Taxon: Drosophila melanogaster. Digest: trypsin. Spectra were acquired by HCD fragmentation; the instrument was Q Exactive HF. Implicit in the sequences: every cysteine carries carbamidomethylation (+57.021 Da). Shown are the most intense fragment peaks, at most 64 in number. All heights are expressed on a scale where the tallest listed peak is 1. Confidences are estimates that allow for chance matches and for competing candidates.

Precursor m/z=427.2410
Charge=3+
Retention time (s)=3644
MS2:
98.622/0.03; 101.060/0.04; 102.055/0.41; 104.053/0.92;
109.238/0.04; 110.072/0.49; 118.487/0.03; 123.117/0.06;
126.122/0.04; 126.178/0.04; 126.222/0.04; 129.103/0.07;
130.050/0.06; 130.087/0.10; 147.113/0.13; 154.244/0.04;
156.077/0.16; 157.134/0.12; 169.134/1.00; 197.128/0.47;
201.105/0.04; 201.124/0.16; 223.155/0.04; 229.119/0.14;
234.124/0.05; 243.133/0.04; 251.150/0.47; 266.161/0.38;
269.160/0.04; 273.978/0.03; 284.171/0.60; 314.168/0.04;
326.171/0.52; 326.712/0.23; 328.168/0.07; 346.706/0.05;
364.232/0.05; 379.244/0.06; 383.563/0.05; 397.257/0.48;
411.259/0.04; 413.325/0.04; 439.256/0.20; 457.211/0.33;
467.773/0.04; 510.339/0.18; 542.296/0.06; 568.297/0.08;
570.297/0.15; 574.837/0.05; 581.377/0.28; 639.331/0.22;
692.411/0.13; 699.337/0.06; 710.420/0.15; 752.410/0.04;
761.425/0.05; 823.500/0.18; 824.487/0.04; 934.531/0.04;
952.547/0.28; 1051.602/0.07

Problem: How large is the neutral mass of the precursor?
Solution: The neutral mass is 1278.701 Da, from (m/z − 1.00728) × 3.

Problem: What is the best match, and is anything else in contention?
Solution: {"MPVELEAILHK": "almost certain, 99%"}

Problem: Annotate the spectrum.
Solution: 169.134 internal PV-CO, 104.053 immonium M, 284.171 y2, 326.171 internal PVE, 110.072 immonium H, 397.257 y3, 197.128 internal PV, 251.150 internal LH, 102.055 immonium E, 266.161 y2-H2O, 457.211 b4, 581.377 y5, 952.547 y8, 639.331 internal PVELEA, 439.256 internal PVEL, 823.500 y7, 510.339 y4, 201.124 internal VE-CO, 570.297 b5, 710.420 y6, 229.119 internal VE, 147.113 y1, 692.411 y6-H2O, 130.087 y1-NH3, 568.297 internal PVELE, 328.168 b3, 129.103 y1-H2O, 699.337 b6, 379.244 y3-H2O, 346.706 y6-H2O 2+, 383.563 y10 3+, 364.232 internal ILH, 574.837 y10 2+, 201.105 a2, 223.155 internal LH-CO, 934.531 y8-H2O, 314.168 internal LEA, 243.133 internal EL, 467.773 y8-H2O 2+